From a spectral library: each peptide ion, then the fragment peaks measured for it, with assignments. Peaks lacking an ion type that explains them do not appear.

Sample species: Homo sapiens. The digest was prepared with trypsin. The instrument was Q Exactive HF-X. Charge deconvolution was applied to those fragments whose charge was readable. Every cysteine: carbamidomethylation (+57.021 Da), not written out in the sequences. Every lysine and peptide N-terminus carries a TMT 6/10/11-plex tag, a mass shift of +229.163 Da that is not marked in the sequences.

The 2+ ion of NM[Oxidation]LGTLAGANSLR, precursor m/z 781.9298
112.087 13.5 imm R-NH3;
158.092 21.7 y1-NH3;
175.119 88.3 y1;
230.170 100.0 intact tag;
288.203 11.1 y2;
316.218 51.4 a1;
344.213 52.9 b1;
427.250 29.1 b2-CH4SO;
491.249 9.1 b2;
540.335 18.0 b3-CH4SO;
688.375 8.5 y7;
698.405 9.6 b5-CH4SO;
762.400 10.1 b5;
801.458 21.8 y8;
882.524 9.4 b7-CH4SO;
959.528 15.4 y10;
1072.611 25.7 y11
Confidence in the match: almost certain, 99%

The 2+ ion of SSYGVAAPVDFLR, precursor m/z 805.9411
120.081 19.6 imm F;
136.076 10.5 imm Y;
158.093 4.9 y1-NH3;
175.119 27.3 y1;
230.170 100.0 intact tag;
271.174 3.7 y2-NH3;
312.156 11.2 internal PVD;
317.203 4.4 b1;
404.235 5.9 b2;
435.272 25.4 y3;
624.320 7.3 b4;
723.390 9.7 b5;
794.426 5.5 b6;
865.464 12.5 b7;
888.492 4.9 y8;
1176.607 5.6 b10
Confidence in the match: almost certain, 99%

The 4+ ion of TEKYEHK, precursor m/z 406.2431
102.055 15.2 imm E;
110.071 100.0 imm H;
136.076 40.0 imm Y;
230.170 84.6 intact tag;
331.217 8.9 b1;
376.276 84.7 y1;
460.260 12.1 b2;
513.335 64.4 y2;
624.367 11.0 y3-H2O;
642.377 4.8 y3;
789.523 33.3 a3;
817.518 82.1 b3;
952.588 47.5 a4;
980.581 41.5 b4;
1081.630 49.7 a5;
1109.625 62.9 b5;
1246.682 6.4 b6;
1621.952 27.4 p
Confidence in the match: almost certain, 99%

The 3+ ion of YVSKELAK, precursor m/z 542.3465
102.055 5.8 imm E;
136.076 19.3 imm Y;
230.170 100.0 intact tag;
365.239 4.5 a1;
376.276 64.3 y1;
393.233 10.3 b1;
447.313 20.2 y2;
560.398 7.9 y3;
689.440 5.0 y4;
1065.635 5.7 b5;
1133.731 4.9 y6;
1232.808 12.6 y7
Confidence in the match: almost certain, 99%

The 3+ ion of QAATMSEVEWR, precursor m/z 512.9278
102.055 16.7 imm E;
104.053 25.5 imm M;
158.092 15.6 y1-NH3;
159.091 28.7 imm W;
175.119 61.4 y1;
230.170 100.0 intact tag;
344.171 13.4 y2-NH3;
358.229 34.0 b1;
361.198 44.7 y2;
429.265 40.6 b2;
490.240 14.4 y3;
500.303 45.0 b3;
583.339 20.7 b4-H2O;
589.308 20.2 y4;
601.349 40.2 b4;
718.353 13.6 y5;
805.383 35.1 y6
Confidence in the match: almost certain, 99%

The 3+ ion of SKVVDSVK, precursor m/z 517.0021
230.170 88.0 intact tag;
317.202 7.9 b1;
376.276 47.8 y1;
475.345 6.6 y2;
562.377 54.8 y3;
646.465 11.4 a2;
674.460 17.0 b2;
677.404 21.2 y4;
745.534 33.3 a3;
773.528 24.4 b3;
776.472 15.1 y5;
844.602 13.0 a4;
872.598 15.7 b4;
875.541 4.2 y6;
876.544 4.6 y6 isotope;
987.624 100.0 b5;
1074.658 31.4 b6;
1145.729 12.8 a7;
1173.727 9.3 b7
Confidence in the match: almost certain, 99%